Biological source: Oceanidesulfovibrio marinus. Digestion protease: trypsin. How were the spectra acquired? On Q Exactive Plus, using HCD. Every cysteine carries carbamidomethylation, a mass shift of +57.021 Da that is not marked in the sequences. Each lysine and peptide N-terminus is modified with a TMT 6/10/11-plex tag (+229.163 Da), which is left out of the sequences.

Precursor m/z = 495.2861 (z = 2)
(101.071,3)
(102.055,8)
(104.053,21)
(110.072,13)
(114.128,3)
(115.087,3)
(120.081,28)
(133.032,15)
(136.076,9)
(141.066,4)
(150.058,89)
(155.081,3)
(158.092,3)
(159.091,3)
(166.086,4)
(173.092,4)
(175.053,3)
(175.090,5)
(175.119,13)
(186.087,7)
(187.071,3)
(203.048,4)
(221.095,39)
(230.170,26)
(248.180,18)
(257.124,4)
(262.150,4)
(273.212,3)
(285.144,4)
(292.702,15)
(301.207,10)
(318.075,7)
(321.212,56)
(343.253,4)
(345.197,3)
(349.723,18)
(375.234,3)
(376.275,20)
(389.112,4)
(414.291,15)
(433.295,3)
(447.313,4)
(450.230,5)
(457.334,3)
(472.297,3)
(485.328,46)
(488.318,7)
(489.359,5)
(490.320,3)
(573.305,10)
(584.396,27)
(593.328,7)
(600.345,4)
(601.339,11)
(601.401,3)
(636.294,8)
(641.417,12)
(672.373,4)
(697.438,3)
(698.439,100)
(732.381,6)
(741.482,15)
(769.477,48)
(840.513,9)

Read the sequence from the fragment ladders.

The precursor ion at m/z 495.2861 carries charge 2+, so its neutral mass is 988.558 Da.

Take a proton (1.007) as the start and read the b series from the N-terminus:
b1 301.207: +300.200 = A with the terminal +229.16
b2 414.291: +113.084 = L/I
b3 485.328: +71.037 = A
b4 584.396: +99.068 = V
b5 641.417: +57.021 = G
b6 698.439: +57.022 = G
b7 769.477: +71.038 = A
b8 840.513: +71.036 = A
Mass difference, last b ion to MH+ minus H2O: 131.04 = M

The sequence assigned to this spectrum is ALAVGGAAM, and its computed mass is 988.558 Da. The mass differences alone cannot distinguish L from I.

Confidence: confident
Fragment ions:
* 150.058 = y1
* 221.095 = y2
* 301.207 = b1
* 414.291 = b2
* 485.328 = b3
* 584.396 = b4
* 641.417 = b5
* 698.439 = b6
* 769.477 = b7
* 840.513 = b8
* 273.212 = a1
* 457.334 = a3
* 741.482 = a7
* 186.087 = int(GGA)
* 257.124 = int(GGAA)
* 104.053 = M immonium
* 230.170 = tag ion